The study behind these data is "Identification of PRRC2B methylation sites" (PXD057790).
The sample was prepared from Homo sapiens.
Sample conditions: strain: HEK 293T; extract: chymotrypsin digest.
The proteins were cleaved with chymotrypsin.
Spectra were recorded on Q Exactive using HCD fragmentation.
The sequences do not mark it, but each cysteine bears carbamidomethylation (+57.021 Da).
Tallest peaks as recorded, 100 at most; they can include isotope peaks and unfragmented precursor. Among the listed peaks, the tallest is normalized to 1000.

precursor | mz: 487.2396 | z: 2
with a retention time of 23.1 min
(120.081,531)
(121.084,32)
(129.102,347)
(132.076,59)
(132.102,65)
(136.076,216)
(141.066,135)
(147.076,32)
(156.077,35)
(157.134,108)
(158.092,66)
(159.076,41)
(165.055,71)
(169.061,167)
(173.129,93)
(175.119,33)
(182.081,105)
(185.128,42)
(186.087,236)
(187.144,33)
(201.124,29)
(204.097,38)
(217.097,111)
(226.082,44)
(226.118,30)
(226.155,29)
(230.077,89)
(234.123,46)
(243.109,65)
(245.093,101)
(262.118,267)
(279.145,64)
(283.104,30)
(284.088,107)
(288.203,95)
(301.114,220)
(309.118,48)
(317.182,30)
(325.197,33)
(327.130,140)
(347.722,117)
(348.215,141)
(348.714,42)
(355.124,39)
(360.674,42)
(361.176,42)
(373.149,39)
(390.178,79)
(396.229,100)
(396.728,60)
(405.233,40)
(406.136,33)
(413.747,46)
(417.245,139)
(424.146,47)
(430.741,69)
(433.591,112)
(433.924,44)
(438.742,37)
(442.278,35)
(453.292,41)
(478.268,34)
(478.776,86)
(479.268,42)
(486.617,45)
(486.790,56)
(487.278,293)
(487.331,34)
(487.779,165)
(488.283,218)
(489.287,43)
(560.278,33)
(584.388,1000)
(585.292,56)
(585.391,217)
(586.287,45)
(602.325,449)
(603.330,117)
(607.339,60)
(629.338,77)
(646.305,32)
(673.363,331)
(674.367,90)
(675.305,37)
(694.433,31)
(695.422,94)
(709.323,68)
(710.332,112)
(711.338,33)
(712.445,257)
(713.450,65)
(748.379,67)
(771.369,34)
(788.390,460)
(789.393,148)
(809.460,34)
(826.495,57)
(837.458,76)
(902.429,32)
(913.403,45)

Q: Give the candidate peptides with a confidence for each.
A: ANDANAERL (confident)

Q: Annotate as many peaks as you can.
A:
y7: 788.390
y5: 602.325
y6: 673.363
b2: 186.087
b3: 301.114
b2-NH3: 169.061
y7 M+1: 789.393
y3: 417.245
y5 M+1: 603.330
b3-NH3: 284.088
y2: 288.203
y6 M+1: 674.367
a2: 158.092
y1: 132.102
b4-NH3: 355.124
y7-NH3: 771.369
y8: 902.429
b3-H2O: 283.104

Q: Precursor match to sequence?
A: Against the calculated m/z of 487.2385, the error is +2.2 ppm.

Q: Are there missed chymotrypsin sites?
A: None.

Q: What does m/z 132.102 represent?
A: m/z 132.102 is assigned as y1, that is, the last residue (L), charge 1+.

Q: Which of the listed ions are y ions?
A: y1, y2, y3, y5, y6, y7 and y8.